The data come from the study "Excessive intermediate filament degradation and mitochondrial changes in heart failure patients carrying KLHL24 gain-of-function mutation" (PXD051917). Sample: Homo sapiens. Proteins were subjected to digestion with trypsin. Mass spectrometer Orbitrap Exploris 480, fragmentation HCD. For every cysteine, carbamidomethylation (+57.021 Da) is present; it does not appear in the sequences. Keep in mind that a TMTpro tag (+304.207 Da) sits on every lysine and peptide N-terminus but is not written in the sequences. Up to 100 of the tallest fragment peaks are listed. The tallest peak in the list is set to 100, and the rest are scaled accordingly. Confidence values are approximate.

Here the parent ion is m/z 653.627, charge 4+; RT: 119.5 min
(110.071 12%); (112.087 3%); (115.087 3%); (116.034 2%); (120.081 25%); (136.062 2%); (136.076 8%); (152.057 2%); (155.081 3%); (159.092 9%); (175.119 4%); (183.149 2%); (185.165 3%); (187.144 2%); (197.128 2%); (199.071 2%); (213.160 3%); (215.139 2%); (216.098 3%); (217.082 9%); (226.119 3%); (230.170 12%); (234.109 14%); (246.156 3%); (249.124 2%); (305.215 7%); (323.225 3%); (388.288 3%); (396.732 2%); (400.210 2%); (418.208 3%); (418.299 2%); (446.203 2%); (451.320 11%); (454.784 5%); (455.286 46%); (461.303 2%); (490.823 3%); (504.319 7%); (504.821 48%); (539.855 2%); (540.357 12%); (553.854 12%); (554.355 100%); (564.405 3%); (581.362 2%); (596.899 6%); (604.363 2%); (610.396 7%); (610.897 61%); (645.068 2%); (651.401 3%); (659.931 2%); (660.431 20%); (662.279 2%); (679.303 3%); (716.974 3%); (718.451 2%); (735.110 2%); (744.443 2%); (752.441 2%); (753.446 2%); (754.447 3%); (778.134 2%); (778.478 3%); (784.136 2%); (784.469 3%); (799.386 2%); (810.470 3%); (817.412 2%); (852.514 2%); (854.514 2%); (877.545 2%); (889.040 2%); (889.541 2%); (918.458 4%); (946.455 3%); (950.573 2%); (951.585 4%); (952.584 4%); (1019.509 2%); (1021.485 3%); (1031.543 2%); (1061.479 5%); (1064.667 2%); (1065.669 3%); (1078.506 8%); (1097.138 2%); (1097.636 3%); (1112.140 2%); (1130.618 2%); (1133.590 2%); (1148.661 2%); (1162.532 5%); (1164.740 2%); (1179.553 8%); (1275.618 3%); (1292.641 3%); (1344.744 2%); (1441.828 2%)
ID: KGDVVIVLTGWRPGSGFTN (99%)
Matched intensity: 66% | Cleavages seen: 12 of 18 | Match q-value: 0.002 | Species: Homo sapiens
Fragment matches: R-NH3 immonium 112.087, y1-NH3 116.034, F immonium 120.081, int. PG 155.081, W immonium 159.092, int. VI-CO 185.165, int. LT-CO 187.144, int. LT-H2O 197.128, int. VI 213.160, int. LT 215.139, y2-H2O 216.098, y2-NH3 217.082, y2 234.109, int. FT 249.124, cleaved tag 305.215, int. GWR 400.210, y8^2+ 418.208, int. PGSGF 446.203, b3^2+ 455.286, b4^2+ 504.821, b5^2+ 554.355, b6^2+ 610.897, b12^3+ 645.068, b7^2+ 660.431, y7-NH3 662.279, y7 679.303, b8^2+ 716.974, b16^3+ 744.443, b11^2+ 889.040, b11^2+ M+1 889.541, y9 1021.485, y10-NH3 1061.479, y10 1078.506, y11-NH3 1162.532, y11 1179.553, y12-NH3 1275.618, y12 1292.641